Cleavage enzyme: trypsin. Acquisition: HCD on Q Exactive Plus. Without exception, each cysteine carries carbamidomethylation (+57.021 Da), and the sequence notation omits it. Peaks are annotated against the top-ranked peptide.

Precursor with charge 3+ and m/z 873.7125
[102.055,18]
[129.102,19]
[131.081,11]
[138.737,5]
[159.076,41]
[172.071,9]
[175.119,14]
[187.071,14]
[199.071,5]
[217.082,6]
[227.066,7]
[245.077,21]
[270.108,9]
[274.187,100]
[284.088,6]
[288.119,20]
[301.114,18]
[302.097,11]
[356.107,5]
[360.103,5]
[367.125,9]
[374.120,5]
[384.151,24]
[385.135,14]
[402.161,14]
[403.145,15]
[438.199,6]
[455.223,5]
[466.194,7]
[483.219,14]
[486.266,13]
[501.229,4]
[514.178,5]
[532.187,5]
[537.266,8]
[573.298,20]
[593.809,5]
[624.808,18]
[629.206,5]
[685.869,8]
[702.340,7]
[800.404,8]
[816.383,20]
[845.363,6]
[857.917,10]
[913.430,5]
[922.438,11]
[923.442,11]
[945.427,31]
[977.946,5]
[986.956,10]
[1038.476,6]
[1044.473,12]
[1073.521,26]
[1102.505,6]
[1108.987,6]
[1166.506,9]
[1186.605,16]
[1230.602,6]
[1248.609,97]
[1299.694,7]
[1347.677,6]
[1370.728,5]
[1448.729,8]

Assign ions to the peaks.
175.119 (y1 +R), 274.187 (y2 +V), 486.266 (y4 +PD), 573.298 (y5 +S), 702.340 (y6 +E), 816.383 (y7 +N), 945.427 (y8 +E), 1073.521 (y9 +K), 537.266 (y9 2+), 1186.605 (y10 +L), 593.809 (y10 2+), 1299.694 (y11 +L), 1370.728 (y12 +A), 685.869 (y12 2+), 800.404 (y14 2+ +ND), 857.917 (y15 2+ +D), 922.438 (y16 2+ +E), 986.956 (y17 2+ +E), 1044.473 (y18 2+ +D), 1108.987 (y19 2+ +E), 1166.506 (y20 2+ +D), 159.076 (b2 +TG), 288.119 (b3 +E), 403.145 (b4 +D), 532.187 (b5 +E), 913.430 (y16-H2O 2+), 977.946 (y17-H2O 2+), 270.108 (b3-H2O), 385.135 (b4-H2O), 514.178 (b5-H2O), 629.206 (b6-H2O), 131.081 (a2), 187.071 (internal GE), 199.071 (internal ES-H2O), 217.082 (internal ES), 227.066 (internal ED-H2O), 245.077 (internal ED), 284.088 (internal GED-H2O), 301.114 (internal NDA), 302.097 (internal GED), 356.107 (internal EDE-H2O), 360.103 (internal DED), 374.120 (internal EDE), 501.229 (internal KENE), 102.055 (immonium E)

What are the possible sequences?
TGEDEDEEDNDALLKENESPDVR, firm, 99%